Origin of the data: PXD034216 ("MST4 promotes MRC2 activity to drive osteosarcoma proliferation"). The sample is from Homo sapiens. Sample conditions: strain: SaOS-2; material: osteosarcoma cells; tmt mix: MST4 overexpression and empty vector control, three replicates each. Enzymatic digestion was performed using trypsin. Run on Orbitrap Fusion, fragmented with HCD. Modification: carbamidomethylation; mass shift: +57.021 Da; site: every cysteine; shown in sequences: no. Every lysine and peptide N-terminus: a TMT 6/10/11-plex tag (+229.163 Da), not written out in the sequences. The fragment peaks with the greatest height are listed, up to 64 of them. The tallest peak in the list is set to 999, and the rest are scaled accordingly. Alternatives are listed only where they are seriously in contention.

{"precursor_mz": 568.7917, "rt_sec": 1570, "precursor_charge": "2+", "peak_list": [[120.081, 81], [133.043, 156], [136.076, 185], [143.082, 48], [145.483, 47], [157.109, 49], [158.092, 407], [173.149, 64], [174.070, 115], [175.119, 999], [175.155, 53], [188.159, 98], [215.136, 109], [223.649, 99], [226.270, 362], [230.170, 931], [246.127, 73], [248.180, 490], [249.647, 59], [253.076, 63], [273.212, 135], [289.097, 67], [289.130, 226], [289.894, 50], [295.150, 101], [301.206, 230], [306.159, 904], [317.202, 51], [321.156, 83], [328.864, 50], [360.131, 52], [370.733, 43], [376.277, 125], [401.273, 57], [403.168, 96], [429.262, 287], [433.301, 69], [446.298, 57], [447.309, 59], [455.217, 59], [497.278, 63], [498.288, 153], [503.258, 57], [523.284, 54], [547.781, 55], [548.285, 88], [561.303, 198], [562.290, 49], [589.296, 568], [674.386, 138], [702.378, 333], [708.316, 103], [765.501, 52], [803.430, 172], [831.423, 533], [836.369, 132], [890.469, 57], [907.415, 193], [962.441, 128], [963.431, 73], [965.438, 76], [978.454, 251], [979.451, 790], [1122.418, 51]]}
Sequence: AQCLEMR, confident
Modified residues: only the fixed ones
Formula: C43[13C]4H82N13[15N]O14S2
Bond coverage: 6 of 6
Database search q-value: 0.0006
Protein: Tetratricopeptide repeat protein 21B (TTC21B, Q7Z4L5)
Protein's organism: Homo sapiens
Precursor neutral mass: 1135.569 Da
Fragment matches:
immonium C(cam)	133.04
y1-H2O	157.11
y1-NH3	158.09
y1	175.12
intact tag	230.17
a1	273.21
internal-QC	289.10
y2-NH3	289.13
b1	301.21
y2	306.16
a2	401.27
b2	429.26
y4	548.29
a3	561.30
b3	589.30
a4	674.39
b4	702.38
y5	708.32
a5	803.43
b5	831.42
y6	836.37